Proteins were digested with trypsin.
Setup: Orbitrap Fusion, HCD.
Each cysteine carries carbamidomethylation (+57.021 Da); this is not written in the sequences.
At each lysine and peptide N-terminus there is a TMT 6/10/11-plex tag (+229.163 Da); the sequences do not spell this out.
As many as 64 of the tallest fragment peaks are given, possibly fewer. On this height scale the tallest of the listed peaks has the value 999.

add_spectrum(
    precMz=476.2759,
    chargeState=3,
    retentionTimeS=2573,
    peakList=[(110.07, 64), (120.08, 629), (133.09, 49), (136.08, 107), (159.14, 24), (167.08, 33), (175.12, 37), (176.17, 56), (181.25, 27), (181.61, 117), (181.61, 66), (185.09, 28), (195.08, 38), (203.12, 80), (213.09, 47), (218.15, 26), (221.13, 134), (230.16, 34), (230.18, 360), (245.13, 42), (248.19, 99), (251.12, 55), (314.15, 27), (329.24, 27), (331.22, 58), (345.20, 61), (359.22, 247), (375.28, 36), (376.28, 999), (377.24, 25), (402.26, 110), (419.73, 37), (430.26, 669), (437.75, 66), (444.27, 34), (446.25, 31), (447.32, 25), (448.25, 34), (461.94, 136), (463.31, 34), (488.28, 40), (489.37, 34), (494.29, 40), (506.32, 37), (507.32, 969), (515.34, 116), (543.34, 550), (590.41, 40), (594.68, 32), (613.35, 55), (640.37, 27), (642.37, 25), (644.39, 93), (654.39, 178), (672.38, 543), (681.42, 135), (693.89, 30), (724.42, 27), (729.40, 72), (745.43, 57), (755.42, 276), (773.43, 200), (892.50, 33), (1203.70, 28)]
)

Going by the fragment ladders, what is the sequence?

The precursor at m/z 476.2759 with charge 3+ has a neutral mass of 1425.806 Da.

y series, C-terminal end first, starting from the mass of water plus a proton (19.018):
y1 376.28: +357.26 = K(+229.16)
y2 507.32: +131.04 = M
y3 654.39: +147.07 = F
Delta mass, final y ion to intact peptide (MH+): 772.42 = a gap of unknown composition

We read the b series from the N-terminus, starting from a proton (1.007):
b1 359.22: +358.21 = E with the terminal +229.16
b2 430.26: +71.04 = A
b3 543.34: +113.08 = L/I
b4 672.38: +129.04 = E
b5 773.43: +101.05 = T
The gap from the last b ion to the whole peptide (MH+, less water) is 635.37, which corresponds to a gap of unknown composition

Spectrum assigned to EALETFMK (calc. 1425.794 Da). These steps cannot tell L from I.

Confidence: 99%
Fragment assignments: 376.28 (y1); 507.32 (y2); 430.26 (b2); 120.08 (imm. F); 543.34 (b3); 672.38 (b4); 755.42 (b5-H2O); 359.22 (b1); 773.43 (b5); 654.39 (y3); 515.34 (a3); 402.26 (a2); 644.39 (a4); 331.22 (a1); 745.43 (a5)